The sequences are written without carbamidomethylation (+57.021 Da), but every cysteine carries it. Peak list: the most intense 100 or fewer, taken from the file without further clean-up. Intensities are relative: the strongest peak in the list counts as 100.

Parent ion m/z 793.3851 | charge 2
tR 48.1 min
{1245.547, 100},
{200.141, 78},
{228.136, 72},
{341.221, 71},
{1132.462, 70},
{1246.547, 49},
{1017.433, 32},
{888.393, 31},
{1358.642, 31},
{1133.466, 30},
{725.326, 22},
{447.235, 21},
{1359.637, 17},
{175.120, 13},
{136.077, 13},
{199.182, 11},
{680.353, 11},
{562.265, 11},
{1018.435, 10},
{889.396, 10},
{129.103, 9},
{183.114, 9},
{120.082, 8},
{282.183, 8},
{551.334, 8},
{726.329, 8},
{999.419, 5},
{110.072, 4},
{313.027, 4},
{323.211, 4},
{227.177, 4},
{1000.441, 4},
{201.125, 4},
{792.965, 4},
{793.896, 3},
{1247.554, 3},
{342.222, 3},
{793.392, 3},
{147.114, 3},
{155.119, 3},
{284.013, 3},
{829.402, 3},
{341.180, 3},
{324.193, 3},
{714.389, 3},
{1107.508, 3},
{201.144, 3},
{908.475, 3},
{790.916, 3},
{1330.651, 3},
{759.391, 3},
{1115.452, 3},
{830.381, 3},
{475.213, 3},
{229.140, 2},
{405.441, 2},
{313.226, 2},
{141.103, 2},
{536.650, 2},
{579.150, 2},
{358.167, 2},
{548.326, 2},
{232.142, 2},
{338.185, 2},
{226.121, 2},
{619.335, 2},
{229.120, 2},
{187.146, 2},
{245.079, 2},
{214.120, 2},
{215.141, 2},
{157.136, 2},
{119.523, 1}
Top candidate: NLIIDEYYDNTGR (prob. 0.99)
Elemental formula: C69H104N18O25
Error: +8.6 ppm
Bond coverage: 10 of 12
Species: Homo sapiens
Neutral mass: 1584.756 Da
Stretches of unproven order: N1-L2, N10-T11
Peaks accounted for:
imm Y	136.077
y1	175.120
LI-CO internal	199.182
a2	200.141
ID-CO internal	201.125
a2 isotope	201.144
LI internal	227.177
b2	228.136
ID internal	229.120
b2 isotope	229.140
y2	232.142
DE internal	245.079
a3	313.226
b3-H2O	323.211
b3-NH3	324.193
b3	341.221
b3 isotope	342.222
y4	447.235
y5	562.265
y6	725.326
y6 isotope	726.329
y7	888.393
y7 isotope	889.396
y8-H2O	999.419
y8	1017.433
y8 isotope	1018.435
y9	1132.462
y9 isotope	1133.466
y10	1245.547
y10 isotope	1246.547
y10 2nd isotope	1247.554
y11	1358.642
y11 isotope	1359.637

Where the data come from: Sample origin: Homo sapiens. Fragmentation mode: HCD.